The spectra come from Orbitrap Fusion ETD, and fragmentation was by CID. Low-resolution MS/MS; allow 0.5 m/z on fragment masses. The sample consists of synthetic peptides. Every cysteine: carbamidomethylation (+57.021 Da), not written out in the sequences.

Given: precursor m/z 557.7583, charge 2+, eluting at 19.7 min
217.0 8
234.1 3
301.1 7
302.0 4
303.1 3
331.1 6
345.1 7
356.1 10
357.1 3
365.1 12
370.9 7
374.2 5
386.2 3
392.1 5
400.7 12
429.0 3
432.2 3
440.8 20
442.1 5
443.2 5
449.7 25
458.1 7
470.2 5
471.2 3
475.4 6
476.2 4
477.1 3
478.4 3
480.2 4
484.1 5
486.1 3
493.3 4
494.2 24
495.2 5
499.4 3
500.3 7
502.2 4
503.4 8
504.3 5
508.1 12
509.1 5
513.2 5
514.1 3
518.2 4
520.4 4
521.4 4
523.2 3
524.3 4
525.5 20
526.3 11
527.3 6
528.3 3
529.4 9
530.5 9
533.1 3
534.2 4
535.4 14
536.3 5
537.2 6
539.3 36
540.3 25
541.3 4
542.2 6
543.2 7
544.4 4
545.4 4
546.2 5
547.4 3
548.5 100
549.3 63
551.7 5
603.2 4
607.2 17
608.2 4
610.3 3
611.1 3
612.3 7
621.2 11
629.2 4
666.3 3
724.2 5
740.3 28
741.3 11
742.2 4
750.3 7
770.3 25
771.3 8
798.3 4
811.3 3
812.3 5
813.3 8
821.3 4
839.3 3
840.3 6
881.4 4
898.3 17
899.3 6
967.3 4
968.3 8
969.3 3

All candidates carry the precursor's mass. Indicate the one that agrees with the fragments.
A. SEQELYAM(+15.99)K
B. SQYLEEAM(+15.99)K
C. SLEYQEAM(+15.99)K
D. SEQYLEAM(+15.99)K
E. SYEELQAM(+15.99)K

D. The b and y ions that match come to 11 for A, 8 for B, 9 for C, 14 for D and 7 for E.

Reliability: high, 99%
Peak identities: 217.0 b2, 345.1 b3, 365.1 y3, 440.8 y7-H2O^2+, 449.7 y7^2+, 494.2 y4, 495.2 y4 iso1, 508.1 b4, 509.1 b4 iso1, 548.5 p-H2O^2+, 603.2 b5-H2O, 607.2 y5, 608.2 y5 iso1, 621.2 b5, 750.3 b6, 770.3 y6, 771.3 y6 iso1, 821.3 b7, 881.4 y7-NH3, 898.3 y7, 899.3 y7 iso1, 968.3 b8, 969.3 b8 iso1